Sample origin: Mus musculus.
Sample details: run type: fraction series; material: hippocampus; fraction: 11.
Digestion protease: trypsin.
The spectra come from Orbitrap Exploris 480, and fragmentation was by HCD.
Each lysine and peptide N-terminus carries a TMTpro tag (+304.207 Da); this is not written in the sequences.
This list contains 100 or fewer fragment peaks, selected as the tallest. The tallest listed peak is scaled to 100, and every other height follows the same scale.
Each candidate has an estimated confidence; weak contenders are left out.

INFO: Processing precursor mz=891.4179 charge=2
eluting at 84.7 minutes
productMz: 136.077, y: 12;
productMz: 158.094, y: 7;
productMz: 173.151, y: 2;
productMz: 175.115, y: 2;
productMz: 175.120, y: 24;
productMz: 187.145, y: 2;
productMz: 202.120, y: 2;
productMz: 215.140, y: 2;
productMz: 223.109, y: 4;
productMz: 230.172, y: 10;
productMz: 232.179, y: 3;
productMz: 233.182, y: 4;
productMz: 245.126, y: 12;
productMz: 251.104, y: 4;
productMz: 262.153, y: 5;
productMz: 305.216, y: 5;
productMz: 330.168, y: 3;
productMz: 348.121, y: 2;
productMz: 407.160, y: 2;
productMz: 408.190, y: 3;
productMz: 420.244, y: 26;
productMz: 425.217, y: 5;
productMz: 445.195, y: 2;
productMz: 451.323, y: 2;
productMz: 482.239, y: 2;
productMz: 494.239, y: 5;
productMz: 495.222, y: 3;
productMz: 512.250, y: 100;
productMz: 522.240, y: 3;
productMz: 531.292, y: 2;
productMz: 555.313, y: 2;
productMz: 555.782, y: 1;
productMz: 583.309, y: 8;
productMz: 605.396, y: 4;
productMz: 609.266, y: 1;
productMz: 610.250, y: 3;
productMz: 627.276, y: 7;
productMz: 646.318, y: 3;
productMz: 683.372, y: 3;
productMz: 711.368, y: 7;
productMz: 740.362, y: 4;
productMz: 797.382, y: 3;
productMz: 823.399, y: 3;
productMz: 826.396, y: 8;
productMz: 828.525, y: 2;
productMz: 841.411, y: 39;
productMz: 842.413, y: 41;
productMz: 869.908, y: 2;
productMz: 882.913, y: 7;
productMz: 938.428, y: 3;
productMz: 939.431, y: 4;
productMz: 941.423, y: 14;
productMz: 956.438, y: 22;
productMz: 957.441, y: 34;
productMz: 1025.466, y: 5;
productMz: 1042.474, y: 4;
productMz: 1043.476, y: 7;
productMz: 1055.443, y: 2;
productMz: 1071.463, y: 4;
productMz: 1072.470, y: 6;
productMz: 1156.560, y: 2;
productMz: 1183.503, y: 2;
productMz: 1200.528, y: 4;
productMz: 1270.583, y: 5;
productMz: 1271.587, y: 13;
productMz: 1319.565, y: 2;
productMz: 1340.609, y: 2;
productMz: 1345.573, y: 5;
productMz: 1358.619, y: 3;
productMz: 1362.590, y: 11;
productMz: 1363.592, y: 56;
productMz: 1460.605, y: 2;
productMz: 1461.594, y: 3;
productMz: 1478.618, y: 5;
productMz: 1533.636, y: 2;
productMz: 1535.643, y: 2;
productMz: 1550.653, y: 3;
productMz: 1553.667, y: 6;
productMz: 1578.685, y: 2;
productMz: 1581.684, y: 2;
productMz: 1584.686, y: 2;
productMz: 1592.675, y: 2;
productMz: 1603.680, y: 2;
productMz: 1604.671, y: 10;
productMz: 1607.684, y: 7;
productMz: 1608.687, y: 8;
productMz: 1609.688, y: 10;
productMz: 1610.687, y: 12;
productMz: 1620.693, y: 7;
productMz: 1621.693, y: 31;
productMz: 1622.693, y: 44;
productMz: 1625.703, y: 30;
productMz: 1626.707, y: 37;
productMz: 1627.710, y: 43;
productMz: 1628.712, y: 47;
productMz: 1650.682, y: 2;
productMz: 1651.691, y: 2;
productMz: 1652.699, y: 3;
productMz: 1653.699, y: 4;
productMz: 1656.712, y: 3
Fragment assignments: 175.120 y1 +R, 262.153 y2 +S, 425.217 y3 +Y, 512.250 y4 +S, 627.276 y5 +D, 740.362 y6 +L, 841.411 y7 +T, 956.438 y8 +D, 1071.463 y9 +D, 1362.590 y11 +YQ, 420.244 b1 +D, 583.309 b2 +Y, 711.368 b3 +Q, 826.396 b4 +D, 941.423 b5 +D, 1042.474 b6 +T, 1270.583 b8 +LD, 158.094 y1-NH3, 245.126 y2-NH3, 408.190 y3-NH3, 494.239 y4-H2O, 495.222 y4-NH3, 609.266 y5-H2O, 610.250 y5-NH3, 823.399 y7-H2O, 938.428 y8-H2O, 1345.573 y11-NH3, 555.313 a2, 683.372 a3, 330.168 DTL internal, 407.160 YQD internal, 445.195 DDTL internal, 136.077 immonium Y, 305.216 whole tag, 842.413 y7 isotope
Rank 1: DYQDDTLDSYSR
Chance of being right: 99%
Calculated monoisotopic mass: 1780.8076 Da | Precursor error: +7.6 ppm | Cleavages seen: 11 of 11 | From protein: YLP motif-containing protein 1 (Ylpm1, D3YWX2) | Residues: 1228-1239 | Observed mass: 1780.821 Da | Residues whose order the peaks leave open: none